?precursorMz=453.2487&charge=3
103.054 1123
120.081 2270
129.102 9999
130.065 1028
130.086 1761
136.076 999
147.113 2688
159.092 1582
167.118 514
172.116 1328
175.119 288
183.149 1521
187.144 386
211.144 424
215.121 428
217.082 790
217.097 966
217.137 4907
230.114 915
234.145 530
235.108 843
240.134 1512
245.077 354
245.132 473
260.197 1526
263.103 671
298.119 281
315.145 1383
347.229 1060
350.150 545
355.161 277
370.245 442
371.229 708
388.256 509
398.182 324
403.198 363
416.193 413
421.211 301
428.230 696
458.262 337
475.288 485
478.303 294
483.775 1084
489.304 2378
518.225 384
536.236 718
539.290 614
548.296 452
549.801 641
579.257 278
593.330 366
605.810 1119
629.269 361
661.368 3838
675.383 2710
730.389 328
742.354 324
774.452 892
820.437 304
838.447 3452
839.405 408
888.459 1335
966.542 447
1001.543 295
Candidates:
* KMPISAHDFALK	good, 90%
* KMPLSAHDFALK	speculative, 5%
Leucine and isoleucine cannot be told apart here.
Mods: none | Chemical formula: C62H100N16O16S | Calculated mass: 1356.7224 Da | Precursor error: +1.4 ppm | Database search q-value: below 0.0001 | Observed mass: 1356.724 Da | Residues the ladder does not order: K1-M2, S5-A6, F9-A10
Peaks accounted for (first sequence):
ion	m/z
y1-H2O	129.102
y1	147.113
Imm-F	120.081
y1-NH3	130.086
y2	260.197
y8	888.459
y10++	549.801
y5	593.330
y6	730.389
y9	1001.543
y4	478.303
Probably co-isolated: FDEKYWTQIK (3+), giving b2 263.103, y3 388.256, y4 489.304, y5 675.383, y6 838.447, y7 966.542

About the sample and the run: Species in the dataset: Sulfurospirillum multivorans and Sulfurospirillum cavolei NBRC 109482. Cells lysed by bead mill; crude extract run briefly into SDS gel, band excised, reduced, alkylated, trypsin digested, ZipTip desalted; nano-LC C18 90 min gradient, Orbitrap Fusion DDA with HCD. Experimental condition: material: cells; extract: crude extract, short SDS gel cleanup. Proteins were digested with trypsin. Instrument: Orbitrap Fusion, HCD.